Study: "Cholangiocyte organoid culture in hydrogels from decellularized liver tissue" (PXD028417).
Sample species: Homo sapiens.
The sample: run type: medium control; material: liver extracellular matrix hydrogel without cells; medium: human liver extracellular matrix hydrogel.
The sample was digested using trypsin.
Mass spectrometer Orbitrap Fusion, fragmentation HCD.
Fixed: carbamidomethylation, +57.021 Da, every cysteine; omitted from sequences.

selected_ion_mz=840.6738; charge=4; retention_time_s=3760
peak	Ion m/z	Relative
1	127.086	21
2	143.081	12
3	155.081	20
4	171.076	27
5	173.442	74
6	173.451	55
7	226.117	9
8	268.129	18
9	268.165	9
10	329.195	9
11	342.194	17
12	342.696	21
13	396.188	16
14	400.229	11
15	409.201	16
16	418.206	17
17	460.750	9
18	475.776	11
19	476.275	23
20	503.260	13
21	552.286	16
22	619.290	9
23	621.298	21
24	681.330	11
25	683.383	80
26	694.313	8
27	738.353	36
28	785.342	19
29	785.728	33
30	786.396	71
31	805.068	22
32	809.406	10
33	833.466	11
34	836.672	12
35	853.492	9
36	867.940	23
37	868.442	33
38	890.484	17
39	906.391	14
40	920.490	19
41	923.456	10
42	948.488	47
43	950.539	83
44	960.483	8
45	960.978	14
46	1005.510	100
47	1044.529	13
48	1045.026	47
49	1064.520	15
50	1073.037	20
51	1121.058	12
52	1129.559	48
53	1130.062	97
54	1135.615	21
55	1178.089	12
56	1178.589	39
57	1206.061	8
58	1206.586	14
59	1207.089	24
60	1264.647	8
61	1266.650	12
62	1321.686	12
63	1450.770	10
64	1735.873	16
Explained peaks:
- internal GP-CO, 127.09
- internal P(+15.99)G-CO, 143.08
- internal GP, 155.08
- internal P(+15.99)G, 171.08
- internal GPA, 226.12
- internal GPP(+15.99), 268.13
- internal GPI, 268.17
- y3, 329.20
- y7²⁺, 342.19
- internal P(+15.99)GPAG, 396.19
- y4, 400.23
- b9-H2O²⁺, 409.20
- b9²⁺, 418.21
- y10²⁺, 475.78
- b11²⁺, 503.26
- b7, 681.33
- y7, 683.38
- b8, 738.35
- y26³⁺, 785.73
- y9, 853.49
- y19²⁺, 867.94
- y19²⁺ M+1, 868.44
- a10, 920.49
- y20-NH3²⁺, 923.46
- b10, 948.49
- y10, 950.54
- y21²⁺, 960.48
- y21²⁺ M+1, 960.98
- b11, 1005.51
- y23²⁺, 1044.53
- y24-NH3²⁺, 1064.52
- y24²⁺, 1073.04
- y25-NH3²⁺, 1121.06
- y25²⁺, 1129.56
- y25²⁺ M+1, 1130.06
- y13, 1135.62
- y26²⁺, 1178.09
- y27²⁺, 1206.59
- y27²⁺ M+1, 1207.09
- y15, 1321.69
Shortlist:
- DGPRGPTGPIGPP(+15.99)GPAGQP(+15.99)GDKGEGGAPGLP(+15.99)GIAGPR | 75%
Observed mass: 3358.666 Da